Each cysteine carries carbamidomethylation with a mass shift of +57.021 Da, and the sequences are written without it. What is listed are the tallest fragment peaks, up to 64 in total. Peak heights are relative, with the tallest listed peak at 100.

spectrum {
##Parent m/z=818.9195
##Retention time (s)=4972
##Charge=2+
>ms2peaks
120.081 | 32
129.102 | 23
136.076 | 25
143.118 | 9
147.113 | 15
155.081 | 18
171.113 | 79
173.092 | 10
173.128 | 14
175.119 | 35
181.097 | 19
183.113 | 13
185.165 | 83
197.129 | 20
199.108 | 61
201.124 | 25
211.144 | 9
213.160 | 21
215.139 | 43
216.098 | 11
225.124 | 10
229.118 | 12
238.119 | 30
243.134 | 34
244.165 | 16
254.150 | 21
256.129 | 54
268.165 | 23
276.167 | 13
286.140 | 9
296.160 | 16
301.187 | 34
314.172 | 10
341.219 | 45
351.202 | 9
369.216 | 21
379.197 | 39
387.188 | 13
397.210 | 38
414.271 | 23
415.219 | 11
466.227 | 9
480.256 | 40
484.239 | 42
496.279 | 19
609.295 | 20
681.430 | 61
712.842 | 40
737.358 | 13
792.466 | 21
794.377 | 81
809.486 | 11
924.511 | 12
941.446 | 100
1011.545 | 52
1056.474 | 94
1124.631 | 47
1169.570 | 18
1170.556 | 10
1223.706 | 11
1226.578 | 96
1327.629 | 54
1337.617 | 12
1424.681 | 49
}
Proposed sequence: LVPTGLDFGQEGFTR 99%
Modifications: none | Elemental formula: C74H113N19O23 | Calculated mass: 1635.8257 Da | Mass error: -0.7 ppm | Explained intensity: 60% | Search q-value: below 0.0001 | Taxon: Homo sapiens | Observed mass: 1635.824 Da | Order not shown by the fragments: L1-V2, G5-L6, G12-F13
Explained peaks: y1 (175.119); y2 (276.167); y4 (480.256); y5 (609.295); y6 (737.358); y7 (794.377); y8 (941.446); y9 (1056.474); y11 (1226.578); y12 (1327.629); y13 (1424.681); y13^2+ (712.842); b2 (213.160); a2 (185.165); int GL-CO (143.118); int GL (171.113); int PT-H2O (181.097); int VP (197.129); int PT (199.108); int LD-CO (201.124); int LD (229.118); int PTG-H2O (238.119); int PTG (256.129); int GLD (286.140); int PTGL (369.216); int TGLD (387.188); int PTGLD (484.239); immonium F (120.081)
Looks chimeric with: ELATVLSDQPGLLGPK [z=2] - y1 (147.113); b2 (243.134); y2 (244.165); y3 (301.187); b3 (314.172); y4 (414.271); b4 (415.219); y7 (681.430); y8 (809.486); y9 (924.511); y10 (1011.545); y11 (1124.631); y12 (1223.706)

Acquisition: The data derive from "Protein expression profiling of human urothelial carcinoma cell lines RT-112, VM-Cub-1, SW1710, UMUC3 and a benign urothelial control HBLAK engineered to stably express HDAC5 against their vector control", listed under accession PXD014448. Sample: Homo sapiens. Sample details: strain: RT-112; material: cultured cells; genotype: empty vector control; health: urothelial carcinoma; medium: DMEM GlutaMAX with 10% fetal calf serum. Protein cleavage by trypsin. The instrument was Q Exactive, and the fragmentation method was HCD.